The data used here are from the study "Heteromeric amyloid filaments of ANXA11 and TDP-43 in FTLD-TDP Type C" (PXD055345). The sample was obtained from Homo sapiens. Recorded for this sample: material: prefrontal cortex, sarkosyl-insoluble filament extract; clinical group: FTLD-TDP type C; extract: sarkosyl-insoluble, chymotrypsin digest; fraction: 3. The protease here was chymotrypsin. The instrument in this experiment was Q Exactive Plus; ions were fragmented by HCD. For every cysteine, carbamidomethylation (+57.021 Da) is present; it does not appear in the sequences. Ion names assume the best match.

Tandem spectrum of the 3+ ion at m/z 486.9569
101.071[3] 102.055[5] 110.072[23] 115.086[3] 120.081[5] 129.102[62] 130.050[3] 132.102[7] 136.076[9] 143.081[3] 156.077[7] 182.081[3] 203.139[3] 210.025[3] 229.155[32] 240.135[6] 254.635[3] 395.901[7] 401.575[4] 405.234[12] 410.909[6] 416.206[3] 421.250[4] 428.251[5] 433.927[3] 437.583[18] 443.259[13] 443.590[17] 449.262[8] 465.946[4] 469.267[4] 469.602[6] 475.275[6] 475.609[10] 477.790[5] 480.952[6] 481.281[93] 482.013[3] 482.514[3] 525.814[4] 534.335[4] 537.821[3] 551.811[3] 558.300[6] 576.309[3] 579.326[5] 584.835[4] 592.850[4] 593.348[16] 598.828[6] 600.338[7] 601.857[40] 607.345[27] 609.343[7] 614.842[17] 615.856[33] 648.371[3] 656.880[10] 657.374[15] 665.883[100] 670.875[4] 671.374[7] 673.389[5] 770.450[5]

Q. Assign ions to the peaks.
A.
132.102,y1+ +L
229.155,y2+ +P
537.821,y8++
601.857,y9++ +Q
401.575,y9+++
665.883,y10++ +Q
477.790,b7++
534.335,b8++ +L
615.856,b9++ +Y
592.850,y9-H2O++
593.348,y9-NH3++
656.880,y10-H2O++
657.374,y10-NH3++
240.135,b2-NH3+
120.081,b2-H2O++
469.267,b7-NH3++
525.814,b8-NH3++
607.345,b9-NH3++
480.952,prec-H2O+++
481.281,prec-NH3+++
101.071,immonium Q
102.055,immonium E
136.076,immonium Y

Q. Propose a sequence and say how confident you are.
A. KQQRKERLYPL
Certainty: almost certain